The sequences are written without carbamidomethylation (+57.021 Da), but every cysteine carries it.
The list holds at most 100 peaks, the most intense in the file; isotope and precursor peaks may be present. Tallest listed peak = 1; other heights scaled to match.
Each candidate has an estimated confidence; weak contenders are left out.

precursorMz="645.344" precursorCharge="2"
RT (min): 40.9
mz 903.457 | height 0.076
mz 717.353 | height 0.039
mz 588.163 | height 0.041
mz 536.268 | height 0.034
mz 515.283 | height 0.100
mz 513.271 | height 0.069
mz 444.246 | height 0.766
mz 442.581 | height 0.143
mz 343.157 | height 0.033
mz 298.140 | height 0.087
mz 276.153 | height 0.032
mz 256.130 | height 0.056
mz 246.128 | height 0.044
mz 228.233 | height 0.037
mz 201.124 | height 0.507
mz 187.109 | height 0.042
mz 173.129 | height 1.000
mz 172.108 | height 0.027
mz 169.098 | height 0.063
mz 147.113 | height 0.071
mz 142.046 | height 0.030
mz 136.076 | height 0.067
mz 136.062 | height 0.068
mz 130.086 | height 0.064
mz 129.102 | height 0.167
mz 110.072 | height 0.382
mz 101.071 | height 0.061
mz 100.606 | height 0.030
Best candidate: TVVSSVCIPAEK
Probability correct: 99%
Calculated monoisotopic mass: 1288.6697 Da; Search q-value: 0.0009; Source protein: Fibronectin type-III domain-containing protein (HMPREF9195_00674, A0AA87NW58); Neutral mass: 1288.673 Da; Residues whose order the peaks leave open: T1-V2, V3-S4, S5-V6, C7-I8, P9-A10
Fragment ions:
- a2, 173.129
- y4, 444.246
- b2, 201.124
- y1-H2O, 129.102
- internal-PAE, 298.140
- y8, 903.457
- y1, 147.113
- y1-NH3, 130.086
- internal-PA, 169.098
- internal-VS, 187.109
- y6, 717.353
- y10-H2O++, 536.268
- y2, 276.153

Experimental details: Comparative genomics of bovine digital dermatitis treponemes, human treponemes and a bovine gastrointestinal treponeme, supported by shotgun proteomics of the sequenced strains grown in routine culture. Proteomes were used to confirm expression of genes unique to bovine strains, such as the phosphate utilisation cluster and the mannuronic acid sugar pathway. Recorded for this sample: material: cell pellet. Cleavage enzyme: trypsin. The peptides were measured on Q Exactive.